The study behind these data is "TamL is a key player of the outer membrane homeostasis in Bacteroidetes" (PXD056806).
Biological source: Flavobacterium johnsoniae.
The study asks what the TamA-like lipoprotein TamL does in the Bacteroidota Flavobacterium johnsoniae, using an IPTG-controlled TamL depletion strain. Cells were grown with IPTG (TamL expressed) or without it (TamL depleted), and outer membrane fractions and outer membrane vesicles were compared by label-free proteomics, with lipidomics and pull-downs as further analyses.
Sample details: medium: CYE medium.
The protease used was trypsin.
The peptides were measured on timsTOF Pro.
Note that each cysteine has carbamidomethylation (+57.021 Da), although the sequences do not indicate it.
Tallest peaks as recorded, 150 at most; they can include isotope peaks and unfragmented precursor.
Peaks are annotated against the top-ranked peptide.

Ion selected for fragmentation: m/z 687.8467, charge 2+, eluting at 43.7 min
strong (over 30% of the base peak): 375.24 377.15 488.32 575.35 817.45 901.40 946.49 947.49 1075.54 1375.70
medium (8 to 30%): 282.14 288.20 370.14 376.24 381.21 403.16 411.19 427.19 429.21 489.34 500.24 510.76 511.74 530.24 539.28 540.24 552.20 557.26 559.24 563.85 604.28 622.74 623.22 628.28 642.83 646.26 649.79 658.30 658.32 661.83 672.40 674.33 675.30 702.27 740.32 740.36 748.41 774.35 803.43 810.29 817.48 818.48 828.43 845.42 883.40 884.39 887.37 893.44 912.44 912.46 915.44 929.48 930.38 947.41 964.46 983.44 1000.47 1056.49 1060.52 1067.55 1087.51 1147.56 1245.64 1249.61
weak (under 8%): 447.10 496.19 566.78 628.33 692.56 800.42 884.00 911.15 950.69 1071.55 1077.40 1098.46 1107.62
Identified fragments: b3-H2O at 282.14; y2 at 288.20; y3 at 375.24; b4-H2O at 411.19; y4 at 488.32; int LEEQ at 500.24; b5-H2O at 540.24; y5 at 575.35; y7-NH3 at 800.42; y7 at 817.45; b8 at 887.37; y8-NH3 at 929.48; y8 at 946.49; y8 iso1 at 947.49; b9-NH3 at 983.44; b9 at 1000.47; y9 at 1075.54; y11 at 1245.64
Sequence: EGLEEQNSLSLR (0.99)
PTMs: none; Formula: C56H95N17O23; Calculated monoisotopic mass: 1373.6787 Da; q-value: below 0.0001; Stretches of unproven order: G2-L3, Q6-N7, L11-R12